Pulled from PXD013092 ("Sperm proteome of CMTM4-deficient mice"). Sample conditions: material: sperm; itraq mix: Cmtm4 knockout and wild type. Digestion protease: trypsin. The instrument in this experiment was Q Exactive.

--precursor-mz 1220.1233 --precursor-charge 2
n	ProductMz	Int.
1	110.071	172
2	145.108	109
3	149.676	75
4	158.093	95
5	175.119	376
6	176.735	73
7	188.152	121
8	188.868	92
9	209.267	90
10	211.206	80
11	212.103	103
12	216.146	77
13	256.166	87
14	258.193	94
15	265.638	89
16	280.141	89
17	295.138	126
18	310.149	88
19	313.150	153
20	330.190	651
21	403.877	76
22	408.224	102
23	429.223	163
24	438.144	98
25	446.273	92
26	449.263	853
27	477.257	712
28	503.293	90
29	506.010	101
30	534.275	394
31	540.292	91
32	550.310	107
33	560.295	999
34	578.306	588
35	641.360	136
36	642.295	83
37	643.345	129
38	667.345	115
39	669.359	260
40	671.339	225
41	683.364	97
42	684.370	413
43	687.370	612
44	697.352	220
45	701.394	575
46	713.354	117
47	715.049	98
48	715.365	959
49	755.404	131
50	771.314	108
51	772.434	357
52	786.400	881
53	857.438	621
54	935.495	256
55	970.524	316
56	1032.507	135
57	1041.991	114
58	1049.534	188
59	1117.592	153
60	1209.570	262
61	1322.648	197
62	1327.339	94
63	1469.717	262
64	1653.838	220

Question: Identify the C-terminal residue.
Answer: R = arginine.

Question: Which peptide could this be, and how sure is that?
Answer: [iTRAQ4plex]-AGGFTHAALFIC[Carbamidomethyl]NYAPGGTLTR
How sure: 99%

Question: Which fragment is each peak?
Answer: [(175.119, "y1"), (701.394, "y7"), (772.434, "y8"), (935.495, "y9"), (1049.534, "y10"), (1209.570, "y11"), (1322.648, "y12"), (1469.717, "y13"), (1653.838, "y15"), (216.146, "b1"), (330.190, "b3"), (477.257, "b4"), (578.306, "b5"), (715.365, "b6"), (786.400, "b7"), (857.438, "b8"), (970.524, "b9"), (1117.592, "b10"), (158.093, "y1-NH3"), (684.370, "y7-NH3"), (755.404, "y8-NH3"), (1032.507, "y10-NH3"), (560.295, "b5-H2O"), (697.352, "b6-H2O"), (188.152, "a1"), (449.263, "a4"), (550.310, "a5"), (687.370, "a6"), (212.103, "int(PGG)"), (256.166, "int(AAL)"), (280.141, "int(HAA)"), (310.149, "int(THA)"), (313.150, "int(PGGT)"), (438.144, "int(C[Carbamidomethyl]NY)"), (534.275, "int(LFIC[Carbamidomethyl])"), (110.071, "imm(H)"), (145.108, "whole tag")]

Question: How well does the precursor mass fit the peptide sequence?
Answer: The calculated m/z is 1220.1216, so the error is +1.4 ppm.

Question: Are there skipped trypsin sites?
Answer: Zero missed sites.

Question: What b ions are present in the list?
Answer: b1, b3, b4, b5, b6, b7, b8, b9 and b10.